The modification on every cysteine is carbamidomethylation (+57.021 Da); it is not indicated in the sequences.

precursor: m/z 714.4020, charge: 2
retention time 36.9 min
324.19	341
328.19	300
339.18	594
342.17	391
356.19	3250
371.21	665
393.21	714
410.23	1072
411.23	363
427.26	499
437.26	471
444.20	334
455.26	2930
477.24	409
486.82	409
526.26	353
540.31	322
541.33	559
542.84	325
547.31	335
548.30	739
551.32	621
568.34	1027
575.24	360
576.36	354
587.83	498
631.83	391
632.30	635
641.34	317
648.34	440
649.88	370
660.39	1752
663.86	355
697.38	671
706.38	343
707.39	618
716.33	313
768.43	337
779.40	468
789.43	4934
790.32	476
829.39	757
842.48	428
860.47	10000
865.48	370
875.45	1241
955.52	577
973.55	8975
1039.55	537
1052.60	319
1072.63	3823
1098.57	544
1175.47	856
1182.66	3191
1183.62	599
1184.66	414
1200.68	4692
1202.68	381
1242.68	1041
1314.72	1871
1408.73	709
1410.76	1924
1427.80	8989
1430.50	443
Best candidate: LNQVLAELDAITK (confidence 99%)
Formula: C63H110N16O21
Explained intensity: 69%
Bonds covered: 8 of 12
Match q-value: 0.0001
From protein: SPX domain-containing protein (PDIGIT_LOCUS4102, A0A9W4U7U1)
Position in protein: 127-139
Measured neutral mass: 1426.789 Da
Peptide ends: one end was not made by the enzyme
Order taken from the database: D9-K13
Fragment annotation: 356.19: b3, 427.26: a4, 455.26: b4, 547.31: y5, 551.32: b5-NH3, 568.34: b5, 660.39: y6, 768.43: b7, 789.43: y7, 860.47: y8, 973.55: y9, 1072.63: y10, 1182.66: y11-H2O, 1200.68: y11, 1314.72: y12, 1427.80: prec

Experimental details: Organism(s): Periconia digitata. Sample details: strain: Y3 (CNCM I-4278); material: mycelium. The digestion used trypsin. Run on timsTOF Pro.